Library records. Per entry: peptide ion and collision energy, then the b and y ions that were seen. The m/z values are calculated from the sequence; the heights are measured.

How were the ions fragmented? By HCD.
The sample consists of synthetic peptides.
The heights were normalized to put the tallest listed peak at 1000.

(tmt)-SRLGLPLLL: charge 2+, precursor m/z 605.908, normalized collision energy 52
132.1019=157 <y1>
245.1860=196 <y2>
317.2022=274 <b1>
322.2081=1000 <b4++>
378.7501=333 <b5++>
427.2765=726 <b6++>
473.3033=274 <b2>
483.8185=39 <b7++>
540.3605=20 <b8++>
586.3874=118 <b3>
643.4089=373 <b4>
756.4929=216 <b5>
853.5457=59 <b6>

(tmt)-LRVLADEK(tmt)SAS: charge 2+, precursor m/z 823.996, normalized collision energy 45
343.2543=430 <b1>
449.2896=70 <b6++>
499.3554=400 <b2>
598.4238=100 <b3>
621.3769=140 <y4>
692.4398=40 <b8++>
711.5079=90 <b4>
750.4195=190 <y5>
782.5450=140 <b5>
865.4465=60 <y6>
897.5719=1000 <b6>
936.4836=70 <y7>
1026.6145=180 <b7>
1148.6360=30 <y9>

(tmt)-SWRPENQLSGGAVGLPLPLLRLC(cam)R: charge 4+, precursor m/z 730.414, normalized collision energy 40
175.1190=230 <y1>
317.2022=50 <b1>
330.1950=40 <b3++>
335.1496=30 <y2>
359.2130=20 <y5++>
378.7213=10 <b4++>
443.2426=90 <b5++>
448.2337=70 <y3>
464.2815=220 <y7++>
500.2641=40 <b6++>
503.2816=50 <b2>
520.8235=20 <y8++>
564.2934=190 <b7++>
569.3499=310 <y9++>
604.3348=10 <y4>
620.8354=120 <b8++>
625.8919=50 <y10++>
654.4026=150 <y11++>
659.3827=40 <b3>
664.3514=100 <b9++>
692.8622=80 <b10++>
703.9368=80 <y12++>
717.4188=20 <y5>
721.3729=670 <b11++>
739.4554=20 <y13++>
756.8915=890 <b12++>
767.9661=60 <y14++>
796.4769=180 <y15++>
806.4257=290 <b13++>
824.4743=30 <b21+++>
830.5029=10 <y6>
834.9364=1000 <b14++>
839.9929=300 <y16++>
868.1515=20 <y23+++>
891.4785=180 <b15++>
896.5349=110 <y17++>
915.5126=50 <b23+++>
927.5557=190 <y7>
960.5642=60 <y18++>
996.5469=10 <b17++>
999.5209=30 <b6>
1017.5857=70 <y19++>
1040.6398=20 <y8>
1127.5795=30 <b7>
1130.6333=90 <y21++>
1137.6925=140 <y9>
1240.6636=30 <b8>
1301.7235=10 <y23++>
1307.7980=20 <y11>
1441.7385=10 <b11>
1512.7756=40 <b12>
1668.8655=30 <b14>

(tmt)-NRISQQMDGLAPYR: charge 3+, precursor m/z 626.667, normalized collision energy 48
175.1190=1000 <y1>
250.6608=160 <b2++>
338.1823=70 <y2>
344.2131=240 <b1>
414.7481=130 <b5++>
435.2350=310 <y3>
478.7774=230 <b6++>
500.3142=80 <b2>
506.2722=150 <y4>
544.2976=80 <b7++>
601.8111=520 <b8++>
619.3562=40 <y5>
630.3218=350 <b9++>
676.3777=560 <y6>
686.8639=40 <b10++>
700.4304=100 <b4>
791.4046=80 <y7>
828.4889=60 <b5>
922.4451=50 <y8>
1202.6149=50 <b8>
1259.6364=30 <b9>